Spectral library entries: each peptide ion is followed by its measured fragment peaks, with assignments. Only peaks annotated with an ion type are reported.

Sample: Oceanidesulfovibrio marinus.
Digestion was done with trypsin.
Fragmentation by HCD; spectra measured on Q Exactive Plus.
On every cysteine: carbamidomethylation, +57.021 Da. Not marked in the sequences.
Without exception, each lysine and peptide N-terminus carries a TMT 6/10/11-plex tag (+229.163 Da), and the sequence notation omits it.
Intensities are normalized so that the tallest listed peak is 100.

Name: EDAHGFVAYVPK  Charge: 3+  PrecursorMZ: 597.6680
110.071 17 immonium H
120.081 5 immonium F
136.075 6 immonium Y
205.097 2 int GF
230.170 13 tag ion
235.107 2 int AY
237.167 8 y2^2+
266.124 2 int AHG
304.165 2 int GFV
334.176 1 int VAY
341.671 15 b4^2+
370.181 50 b5^2+
376.275 16 y1
443.716 43 b6^2+
473.328 100 y2
474.239 7 b2
493.250 37 b7^2+
528.769 41 b8^2+
545.275 6 b3
572.396 9 y3
610.299 3 b9^2+
682.335 5 b4
735.459 6 y4
739.353 3 b5
806.496 7 y5
858.425 3 a6
886.424 2 b6
1056.536 1 b8
Chance of being right: 99%

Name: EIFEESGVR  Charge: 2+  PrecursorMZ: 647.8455
120.081 90 immonium F
158.092 26 y1-17
175.119 100 y1
230.170 93 tag ion
257.161 17 y2-17
314.182 15 y3-17
331.218 16 a1
359.211 64 b1
418.240 76 y4
472.295 27 b2
547.283 31 y5
619.365 17 b3
638.839 21 parent-18^2+
748.410 39 b4
823.394 25 y7
877.450 40 b5
936.477 32 y8
964.479 13 b6
1021.502 30 b7
1120.561 14 b8
Chance of being right: 99%

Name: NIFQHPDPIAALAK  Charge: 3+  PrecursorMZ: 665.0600
101.071 3 immonium Q
110.072 62 immonium H
120.081 9 immonium F
183.149 18 int PI-28
211.144 9 int PI
213.087 14 int PD
230.170 13 tag ion
235.119 3 int HP
282.181 10 int PIA
310.139 6 int PDP
344.213 5 b1
350.145 7 int HPD
353.218 10 int PIAA
376.275 26 y1
423.223 5 int PDPI
429.302 4 a2
435.245 28 b5^2+
447.312 39 y2
456.807 9 y7^2+
457.297 14 b2
466.303 3 int PIAAL
494.262 4 int PDPIA
532.772 4 b7-17^2+
541.285 100 b7^2+
560.397 25 y3
562.847 3 y9^2+
565.297 4 int PDPIAA
589.811 9 b8^2+
604.366 16 b3
631.433 30 y4
646.353 14 b9^2+
681.872 9 b10^2+
702.471 40 y5
717.389 8 b11^2+
732.424 58 b4
815.556 5 y6
841.488 9 a5
869.483 25 b5
912.608 46 y7
1027.635 4 y8
1081.562 6 b7
1124.688 7 y9
Chance of being right: 99%

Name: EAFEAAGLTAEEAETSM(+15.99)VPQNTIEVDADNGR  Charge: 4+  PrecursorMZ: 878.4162
101.071 28 immonium Q
200.103 29 int AAG
230.170 25 tag ion
284.123 20 int TAE-18
302.134 31 int TAE
330.129 24 int AEE
340.161 35 int PQN
346.183 48 y3
431.176 18 int TAEE
441.209 26 int PQNT
461.210 15 y4
532.247 53 y5
647.274 61 y6
706.358 24 b4
714.838 44 y13^2+
746.344 45 y7
777.397 41 b5
848.434 53 b6
875.384 100 y8
905.456 94 b7
988.468 36 y9
1018.547 62 b8
1119.590 20 b9
1203.559 17 y11
1428.671 57 y13
Chance of being right: 99%